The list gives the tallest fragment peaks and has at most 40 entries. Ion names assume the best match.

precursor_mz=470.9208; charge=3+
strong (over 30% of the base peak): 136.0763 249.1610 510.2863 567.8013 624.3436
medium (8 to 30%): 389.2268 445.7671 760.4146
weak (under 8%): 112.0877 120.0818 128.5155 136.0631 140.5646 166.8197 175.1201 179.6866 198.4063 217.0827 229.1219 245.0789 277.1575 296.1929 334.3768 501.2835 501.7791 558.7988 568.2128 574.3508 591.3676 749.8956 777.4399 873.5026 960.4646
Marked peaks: 567.8013 y9^2 | 136.0763 immonium Y | 624.3436 y10^2 | 510.2863 y8^2 | 249.1610 a2 | 445.7671 y7^2 | 760.4146 y6-NH3 | 389.2268 y6^2 | 175.1201 y1 | 245.0789 int(DE) | 558.7988 y9-H2O^2 | 501.2835 y8-H2O^2 | 777.4399 y6 | 277.1575 b2 | 296.1929 y4^2 | 217.0827 int(DE-CO) | 873.5026 y7-NH3 | 574.3508 y4-NH3 | 112.0877 immonium R-NH3 | 501.7791 y8-NH3^2 | 120.0818 immonium F | 229.1219 int(LD) | 591.3676 y4
Hits: {"YLDELGEFLRR": "near certain, 99%"}
Chemical formula: C64H99N17O19; Monoisotopic mass: 1409.7303 Da; Mass error: +7.3 ppm; Share of listed intensity explained: 95%; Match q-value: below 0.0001; Measured neutral mass: 1409.741 Da

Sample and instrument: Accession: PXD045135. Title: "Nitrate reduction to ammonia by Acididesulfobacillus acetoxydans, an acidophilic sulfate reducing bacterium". Origin (species): Acididesulfobacillus acetoxydans. Proteins were digested with trypsin. The measurements used Orbitrap Exploris 480 as the mass spectrometer and HCD for fragmentation.